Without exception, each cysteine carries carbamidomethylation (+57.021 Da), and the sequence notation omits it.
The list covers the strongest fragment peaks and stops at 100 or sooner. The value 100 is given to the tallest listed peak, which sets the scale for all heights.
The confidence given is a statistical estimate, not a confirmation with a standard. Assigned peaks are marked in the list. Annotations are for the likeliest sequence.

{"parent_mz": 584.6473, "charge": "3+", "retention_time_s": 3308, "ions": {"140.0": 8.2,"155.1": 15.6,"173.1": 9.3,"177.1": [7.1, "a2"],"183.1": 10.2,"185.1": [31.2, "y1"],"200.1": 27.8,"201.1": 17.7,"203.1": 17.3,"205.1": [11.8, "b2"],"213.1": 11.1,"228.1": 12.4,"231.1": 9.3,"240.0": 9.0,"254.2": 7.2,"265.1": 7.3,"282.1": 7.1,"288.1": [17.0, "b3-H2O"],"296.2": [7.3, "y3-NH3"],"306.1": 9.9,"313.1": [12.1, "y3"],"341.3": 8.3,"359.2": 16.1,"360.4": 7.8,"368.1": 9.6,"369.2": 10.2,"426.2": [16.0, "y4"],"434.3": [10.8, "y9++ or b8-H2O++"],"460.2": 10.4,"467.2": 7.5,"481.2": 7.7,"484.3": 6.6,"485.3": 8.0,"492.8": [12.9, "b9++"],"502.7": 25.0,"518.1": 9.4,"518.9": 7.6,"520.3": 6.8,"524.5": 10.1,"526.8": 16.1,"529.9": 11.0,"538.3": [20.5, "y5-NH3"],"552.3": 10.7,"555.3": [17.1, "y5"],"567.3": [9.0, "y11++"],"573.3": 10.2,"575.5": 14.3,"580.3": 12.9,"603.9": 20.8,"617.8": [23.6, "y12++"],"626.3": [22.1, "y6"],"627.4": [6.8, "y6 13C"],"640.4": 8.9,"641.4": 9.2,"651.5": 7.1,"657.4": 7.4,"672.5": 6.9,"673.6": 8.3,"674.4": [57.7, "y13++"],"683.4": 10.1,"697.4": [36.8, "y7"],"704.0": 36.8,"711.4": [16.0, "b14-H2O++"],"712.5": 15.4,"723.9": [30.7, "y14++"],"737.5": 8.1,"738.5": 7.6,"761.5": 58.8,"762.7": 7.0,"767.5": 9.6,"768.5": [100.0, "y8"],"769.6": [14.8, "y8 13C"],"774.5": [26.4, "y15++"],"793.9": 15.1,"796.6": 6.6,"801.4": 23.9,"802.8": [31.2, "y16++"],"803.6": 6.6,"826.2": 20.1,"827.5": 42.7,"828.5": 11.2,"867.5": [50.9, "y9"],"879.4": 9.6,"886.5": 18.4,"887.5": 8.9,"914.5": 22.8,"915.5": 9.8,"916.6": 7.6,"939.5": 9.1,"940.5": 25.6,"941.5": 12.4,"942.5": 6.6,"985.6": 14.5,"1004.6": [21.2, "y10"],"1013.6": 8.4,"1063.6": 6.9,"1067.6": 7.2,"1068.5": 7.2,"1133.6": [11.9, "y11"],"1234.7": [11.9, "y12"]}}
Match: FGTVLTEHVAAAELGAR(+10), secure
Calculated mass: 1750.9242 Da
Matched intensity: 41%
Bond coverage: 15 of 16
Protein: 5-hydroxymethyl-dUMP N-hydrolase (DNPH1, O43598)
Protein positions: 49-65
Protein's organism: Homo sapiens
Observed mass: 1750.920 Da

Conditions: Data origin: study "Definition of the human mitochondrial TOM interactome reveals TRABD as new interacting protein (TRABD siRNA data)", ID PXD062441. Sampled organism(s): Homo sapiens. Sample conditions: strain: HEK293 Flp-In T-REx; material: whole cell lysate; medium: SILAC DMEM high glucose with 10% dialyzed FBS; time: 72 h after siRNA transfection; silac mix: TRABD siRNA versus non-targeting siRNA. Proteolysis: trypsin. For these measurements the instrument was Orbitrap Ascend and fragmentation was done by HCD. Fragment masses are of low resolution, good to about 0.5 m/z.